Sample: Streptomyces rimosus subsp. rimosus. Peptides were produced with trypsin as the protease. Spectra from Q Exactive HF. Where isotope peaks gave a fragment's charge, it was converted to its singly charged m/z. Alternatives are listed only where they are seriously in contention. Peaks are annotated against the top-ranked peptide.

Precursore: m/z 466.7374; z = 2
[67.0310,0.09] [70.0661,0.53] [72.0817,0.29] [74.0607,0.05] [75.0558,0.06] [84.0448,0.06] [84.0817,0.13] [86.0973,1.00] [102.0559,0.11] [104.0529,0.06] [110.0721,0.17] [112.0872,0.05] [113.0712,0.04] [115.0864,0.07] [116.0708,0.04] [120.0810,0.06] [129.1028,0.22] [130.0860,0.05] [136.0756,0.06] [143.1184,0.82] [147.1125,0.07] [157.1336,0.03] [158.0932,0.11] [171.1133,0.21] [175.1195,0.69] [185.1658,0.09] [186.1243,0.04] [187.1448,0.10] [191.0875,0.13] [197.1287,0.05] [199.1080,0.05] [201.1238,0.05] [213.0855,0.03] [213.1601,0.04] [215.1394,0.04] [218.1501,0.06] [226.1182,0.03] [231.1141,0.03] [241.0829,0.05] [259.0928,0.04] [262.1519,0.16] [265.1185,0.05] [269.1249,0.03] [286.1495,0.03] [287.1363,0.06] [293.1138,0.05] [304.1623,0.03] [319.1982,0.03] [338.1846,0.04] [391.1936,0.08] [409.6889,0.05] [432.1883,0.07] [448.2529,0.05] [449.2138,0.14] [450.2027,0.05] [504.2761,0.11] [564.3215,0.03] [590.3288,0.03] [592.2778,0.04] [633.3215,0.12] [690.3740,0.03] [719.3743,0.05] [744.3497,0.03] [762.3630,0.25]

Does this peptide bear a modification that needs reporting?
No, nothing to report.

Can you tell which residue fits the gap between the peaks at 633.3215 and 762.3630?
The step is 129.0415; glutamate (E) has residue mass 129.0426 and matches it.

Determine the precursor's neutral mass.
The neutral mass is 931.460 Da, from (m/z − 1.00728) × 2.

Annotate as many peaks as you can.
175.1195 y1 | 262.1519 y2 | 391.1936 y3 | 504.2761 y4 | 633.3215 y5 | 762.3630 y6 | 171.1133 b2 | 158.0932 y1-NH3 | 744.3497 y6-H2O | 143.1184 a2 | 241.0829 int(EE-H2O) | 259.0928 int(EE) | 84.0448 imm(E-H2O) | 86.0973 imm(L/I) | 102.0559 imm(E) | 112.0872 imm(R-NH3)

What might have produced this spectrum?
GIEELESR
Certainty: 99%

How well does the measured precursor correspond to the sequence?
The error is -0.9 ppm relative to the theoretical m/z of 466.7378.

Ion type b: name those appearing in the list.
b2.

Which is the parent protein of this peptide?
Uncharacterized protein (SRIMR7_12960, A0ABY3YYQ9), residues 7 to 14.

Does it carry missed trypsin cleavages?
Zero missed sites.